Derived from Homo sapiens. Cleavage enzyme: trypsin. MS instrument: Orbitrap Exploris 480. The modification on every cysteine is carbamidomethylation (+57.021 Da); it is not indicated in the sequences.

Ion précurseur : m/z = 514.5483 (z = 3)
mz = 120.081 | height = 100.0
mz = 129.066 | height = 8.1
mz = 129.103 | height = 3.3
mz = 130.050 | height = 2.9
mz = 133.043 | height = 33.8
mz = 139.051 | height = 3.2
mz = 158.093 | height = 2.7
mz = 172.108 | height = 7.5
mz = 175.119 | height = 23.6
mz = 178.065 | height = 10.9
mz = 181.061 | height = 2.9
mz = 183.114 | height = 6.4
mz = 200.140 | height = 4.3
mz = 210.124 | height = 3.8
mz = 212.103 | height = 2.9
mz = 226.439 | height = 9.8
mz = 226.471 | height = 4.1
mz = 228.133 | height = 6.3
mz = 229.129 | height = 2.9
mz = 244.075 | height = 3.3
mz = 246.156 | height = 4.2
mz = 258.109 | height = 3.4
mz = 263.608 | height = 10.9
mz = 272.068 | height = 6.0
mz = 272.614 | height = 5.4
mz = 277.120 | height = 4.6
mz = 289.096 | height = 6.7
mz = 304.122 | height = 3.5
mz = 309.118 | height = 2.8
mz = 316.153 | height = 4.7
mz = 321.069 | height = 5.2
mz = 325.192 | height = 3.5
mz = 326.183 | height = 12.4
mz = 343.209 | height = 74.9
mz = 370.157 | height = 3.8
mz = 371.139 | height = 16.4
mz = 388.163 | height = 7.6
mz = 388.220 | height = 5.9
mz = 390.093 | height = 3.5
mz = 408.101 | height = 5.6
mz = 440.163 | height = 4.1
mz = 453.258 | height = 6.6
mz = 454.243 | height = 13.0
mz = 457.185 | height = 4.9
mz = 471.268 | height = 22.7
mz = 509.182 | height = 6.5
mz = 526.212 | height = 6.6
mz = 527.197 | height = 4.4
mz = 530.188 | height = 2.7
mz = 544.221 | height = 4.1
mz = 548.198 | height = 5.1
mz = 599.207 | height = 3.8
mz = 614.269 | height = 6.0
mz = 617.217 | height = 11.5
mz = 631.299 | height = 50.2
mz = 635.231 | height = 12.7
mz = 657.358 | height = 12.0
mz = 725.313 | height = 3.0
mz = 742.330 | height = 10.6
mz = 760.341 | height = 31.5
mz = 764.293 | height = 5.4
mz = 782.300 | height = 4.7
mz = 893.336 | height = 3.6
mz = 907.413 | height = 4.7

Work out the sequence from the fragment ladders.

Precursor neutral mass is 1540.623 Da (m/z 514.5483, charge state 3+).

The y ions, taken from the C-terminus, build up from water plus a proton (19.018):
y1 175.119: +156.101 = R
y2 246.156: +71.037 = A
y3 343.209: +97.053 = P
y4 471.268: +128.059 = Q
y5 631.299: +160.031 = C(+57.02)
y6 760.341: +129.042 = E
y7 907.413: +147.072 = F
From the last y ion to the intact peptide (MH+): 634.22 = a gap, left open

b series (read from the N-terminus; start 1.007, a proton):
b2 228.133: +227.126 = a gap, perhaps A + R, or L/I + N, or Q + V
b3 388.163: +160.030 = C(+57.02)
b4 548.198: +160.035 = C(+57.02)
b5 635.231: +87.033 = S
b6 782.300: +147.069 = F

Together the steps give [227.126 Da]CCSFECQPAR, with each open stretch written as its mass.

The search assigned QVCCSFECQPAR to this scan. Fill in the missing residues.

QV accounts for the 227.126 gap (calc. 227.127).
Total: 1540.622 Da calculated, 1540.623 Da from the precursor.

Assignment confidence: very high, 99%
Interpreted peaks: imm(F) (120.081), imm(C(cam)) (133.043), y1-NH3 (158.093), y3++ (172.108), y1 (175.119), a2 (200.140), b2-H2O (210.124), b2 (228.133), y2-NH3 (229.129), y2 (246.156), FE internal (277.120), CQ internal (289.096), y5++ (316.153), CC internal (321.069), y3-NH3 (326.183), y3 (343.209), b3-H2O (370.157), b3-NH3 (371.139), b3 (388.163), CCS-H2O internal (390.093), CCS internal (408.101), y4-H2O (453.258), y4-NH3 (454.243), CQPA internal (457.185), y4 (471.268), b4-H2O (530.188), b4 (548.198), y5-NH3 (614.269), b5-H2O (617.217), y5 (631.299), b5 (635.231), y6-H2O (742.330), y6 (760.341), b6-H2O (764.293), b6 (782.300), b7-H2O (893.336), y7 (907.413)